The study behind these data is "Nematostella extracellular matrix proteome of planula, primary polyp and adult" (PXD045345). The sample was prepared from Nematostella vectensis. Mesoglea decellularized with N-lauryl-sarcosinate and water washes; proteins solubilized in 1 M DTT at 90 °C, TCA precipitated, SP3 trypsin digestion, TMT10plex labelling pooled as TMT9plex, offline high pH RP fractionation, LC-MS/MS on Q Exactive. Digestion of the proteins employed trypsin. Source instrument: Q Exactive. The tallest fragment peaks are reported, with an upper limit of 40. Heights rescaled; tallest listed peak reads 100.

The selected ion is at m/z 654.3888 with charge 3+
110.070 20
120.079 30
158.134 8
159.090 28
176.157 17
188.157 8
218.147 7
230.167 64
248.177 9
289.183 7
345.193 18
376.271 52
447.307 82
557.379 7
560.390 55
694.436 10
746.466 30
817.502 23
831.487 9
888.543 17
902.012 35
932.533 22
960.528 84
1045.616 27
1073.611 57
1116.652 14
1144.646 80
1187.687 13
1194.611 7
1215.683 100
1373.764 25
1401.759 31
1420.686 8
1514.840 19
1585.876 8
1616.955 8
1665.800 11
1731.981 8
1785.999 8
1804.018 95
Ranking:
* [TMT6plex]-DEK[TMT6plex]EIAAWLAK[TMT6plex] (confident, 99%)
Elemental formula: C82[13C]12H152N17[15N]3O24; Source protein: Peptidase C1A papain C-terminal domain-containing protein (NEMVEDRAFT_v1g204928, A7S0K3); Location: 178-188; Protein's organism: Nematostella vectensis; Precursor neutral mass: 1960.145 Da; Order taken from the database: E2-K3
Ion assignments: 1215.683 b(7), 960.528 b(4), 447.307 y(2), 1144.646 b(6), 230.167 intact tag, 1073.611 b(5), 560.390 y(3), 376.271 y(1), 1401.759 b(8), 746.466 y(4), 159.090 imm(W), 1045.616 a(5), 1373.764 a(8), 817.502 y(5), 932.533 a(4), 1514.840 b(9), 345.193 b(1), 888.543 y(6), 1116.652 a(6), 1187.687 a(7), 831.487 b(3), 1616.955 y(10), 1585.876 b(10)